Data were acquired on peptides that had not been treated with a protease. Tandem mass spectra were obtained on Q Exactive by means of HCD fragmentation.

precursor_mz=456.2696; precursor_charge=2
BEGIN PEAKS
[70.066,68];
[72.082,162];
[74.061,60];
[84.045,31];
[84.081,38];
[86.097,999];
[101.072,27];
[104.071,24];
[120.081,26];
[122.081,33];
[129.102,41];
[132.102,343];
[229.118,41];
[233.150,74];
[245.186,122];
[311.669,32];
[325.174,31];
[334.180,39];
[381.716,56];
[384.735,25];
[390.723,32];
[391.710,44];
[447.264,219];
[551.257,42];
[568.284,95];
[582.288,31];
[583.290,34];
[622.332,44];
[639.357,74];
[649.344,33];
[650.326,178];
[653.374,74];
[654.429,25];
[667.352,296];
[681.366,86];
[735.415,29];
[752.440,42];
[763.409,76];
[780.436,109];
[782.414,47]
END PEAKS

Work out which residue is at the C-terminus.
L/I = leucine or isoleucine.

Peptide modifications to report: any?
Modifications to report: none.

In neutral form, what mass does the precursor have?
Taking the proton mass 1.00728 off the m/z and then multiplying by 2 gives 910.525 Da.

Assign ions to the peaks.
{"imm(P)": 70.066, "imm(V)": 72.082, "imm(E-H2O)": 84.045, "imm(L/I)": 86.097, "a1": 101.072, "y1": 132.102, "y2": 245.186, "b6-H2O 2+": 325.174, "b6 2+": 334.180, "b7-H2O 2+": 381.716, "b7 2+": 390.723, "prec-H2O 2+": 447.264, "b5-NH3": 551.257, "b5": 568.284, "a6": 639.357, "b6-H2O": 649.344, "b6-NH3": 650.326, "y6": 654.429, "b6": 667.352, "a7": 752.440, "b7-NH3": 763.409, "b7": 780.436}

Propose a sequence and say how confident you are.
QERPGVLL
Confidence: very strong
Lower-ranked matches: none close

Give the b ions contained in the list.
b5, b6 and b7.